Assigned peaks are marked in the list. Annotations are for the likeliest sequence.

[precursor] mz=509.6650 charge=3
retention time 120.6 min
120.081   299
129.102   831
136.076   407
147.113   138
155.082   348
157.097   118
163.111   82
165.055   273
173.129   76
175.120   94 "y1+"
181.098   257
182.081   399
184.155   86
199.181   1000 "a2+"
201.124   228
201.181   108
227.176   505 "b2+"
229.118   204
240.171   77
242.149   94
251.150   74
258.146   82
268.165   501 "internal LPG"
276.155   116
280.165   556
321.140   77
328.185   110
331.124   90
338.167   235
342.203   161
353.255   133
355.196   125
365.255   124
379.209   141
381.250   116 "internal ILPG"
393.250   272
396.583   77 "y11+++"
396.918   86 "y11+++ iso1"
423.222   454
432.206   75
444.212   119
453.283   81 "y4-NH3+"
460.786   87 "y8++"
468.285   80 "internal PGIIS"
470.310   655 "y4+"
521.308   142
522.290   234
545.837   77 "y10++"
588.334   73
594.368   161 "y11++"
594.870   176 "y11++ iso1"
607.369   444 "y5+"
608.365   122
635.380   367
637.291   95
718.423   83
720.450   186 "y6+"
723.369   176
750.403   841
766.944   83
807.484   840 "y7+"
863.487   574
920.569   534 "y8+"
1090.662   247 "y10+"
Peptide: LILPGIISIHPVVR (confidence 0.99)
Error: +1.5 ppm | Bond coverage: 9 of 13 | Protein's organism: Homo sapiens | Precursor neutral mass: 1525.973 Da

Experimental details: Species: Homo sapiens. Sample details: strain: HEK293T; material: cells; genotype: 3x-FLAG-viperin overexpression; treatment: anti-FLAG pull-down; extract: anti-FLAG immunoprecipitation. Digestion enzyme: trypsin. Spectra from Orbitrap Fusion, fragmentation method HCD.